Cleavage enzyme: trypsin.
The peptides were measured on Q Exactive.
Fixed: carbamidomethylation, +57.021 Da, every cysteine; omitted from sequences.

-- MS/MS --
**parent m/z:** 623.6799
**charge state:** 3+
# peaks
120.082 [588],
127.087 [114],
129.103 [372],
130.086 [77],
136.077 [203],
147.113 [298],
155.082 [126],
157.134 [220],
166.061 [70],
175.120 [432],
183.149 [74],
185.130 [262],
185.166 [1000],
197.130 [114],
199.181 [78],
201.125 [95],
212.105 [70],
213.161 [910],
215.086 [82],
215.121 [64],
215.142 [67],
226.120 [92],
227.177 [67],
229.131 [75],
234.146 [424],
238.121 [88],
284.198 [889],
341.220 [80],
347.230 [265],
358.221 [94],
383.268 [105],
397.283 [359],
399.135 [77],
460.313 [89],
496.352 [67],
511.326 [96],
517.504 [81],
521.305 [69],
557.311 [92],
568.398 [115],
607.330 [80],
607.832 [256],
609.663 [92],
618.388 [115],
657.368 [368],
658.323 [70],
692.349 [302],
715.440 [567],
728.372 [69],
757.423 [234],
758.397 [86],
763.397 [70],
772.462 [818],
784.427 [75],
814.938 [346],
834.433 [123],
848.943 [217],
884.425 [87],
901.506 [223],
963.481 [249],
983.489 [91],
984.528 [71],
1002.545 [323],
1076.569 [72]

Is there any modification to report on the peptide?
No, nothing to report.

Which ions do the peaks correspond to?
147.113 is y1, 234.146 is y2, 347.230 is y3, 460.313 is y4, 618.388 is y6, 715.440 is y7, 358.221 is y7++, 772.462 is y8, 901.506 is y9, 1002.545 is y10, 213.161 is b2, 284.198 is b3, 397.283 is b4, 496.352 is b5, 129.103 is y1-H2O, 130.086 is y1-NH3, 984.528 is y10-H2O, 728.372 is y15-NH3++, 185.166 is a2, 127.087 is int(GP-CO), 155.082 is int(GP), 157.134 is int(AL-CO), 185.130 is int(AL), 197.130 is int(TI-H2O), 199.181 is int(II-CO), 201.125 is int(IS), 212.105 is int(GGP), 215.142 is int(TI), 227.177 is int(II), 341.220 is int(ALVG), 383.268 is int(VALV)

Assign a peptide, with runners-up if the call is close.
IVALVGGPCTEGPGTIISK [0.99]

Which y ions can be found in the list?
y1, y2, y3, y4, y6, y7, y8, y9 and y10.

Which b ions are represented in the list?
b2, b3, b4 and b5.

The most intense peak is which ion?
m/z 185.166 represents a2, namely the first 2 residues (IV), charge 1+, minus CO.

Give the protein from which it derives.
Protein transport protein SEC23 F (SEC23F, Q8VXX0), residues 296 to 314 (not unique: other genes encoding it, 2).